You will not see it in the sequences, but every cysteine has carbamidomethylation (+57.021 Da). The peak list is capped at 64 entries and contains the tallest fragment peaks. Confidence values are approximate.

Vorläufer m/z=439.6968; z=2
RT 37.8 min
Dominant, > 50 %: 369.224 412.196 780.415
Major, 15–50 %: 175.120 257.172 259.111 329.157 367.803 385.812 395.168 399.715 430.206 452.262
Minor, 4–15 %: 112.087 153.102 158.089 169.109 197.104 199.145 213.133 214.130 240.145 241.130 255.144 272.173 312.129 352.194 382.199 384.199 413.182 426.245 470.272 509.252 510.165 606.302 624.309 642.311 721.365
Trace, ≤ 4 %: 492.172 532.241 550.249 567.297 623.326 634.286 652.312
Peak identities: 112.09 immonium R-NH3 | 175.12 y1 | 197.10 b2-NH3 | 214.13 b2 | 255.14 y2-NH3 | 272.17 y2 | 312.13 b3-NH3 | 329.16 b3 | 352.19 y3-NH3 | 369.22 y3 | 412.20 b4-H3PO4 | 452.26 y4-H3PO4 | 509.25 b5-H3PO4 | 510.17 b4 | 550.25 y4 | 567.30 y5-H3PO4 | 606.30 b6-H3PO4 | 624.31 y6-H3PO4
Peptide: RGDT(+79.97)PPR
How sure: 0.99
Other contenders: -
PTMs: phosphorylation on T4
Monoisotopic mass: 877.3807 Da
Error: -1.9 ppm
Bonds covered: 5 of 6

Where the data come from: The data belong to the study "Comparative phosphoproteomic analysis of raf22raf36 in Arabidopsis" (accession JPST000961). Species of origin: Arabidopsis thaliana. The proteins underwent trypsin digestion. The spectra were recorded on TripleTOF 5600.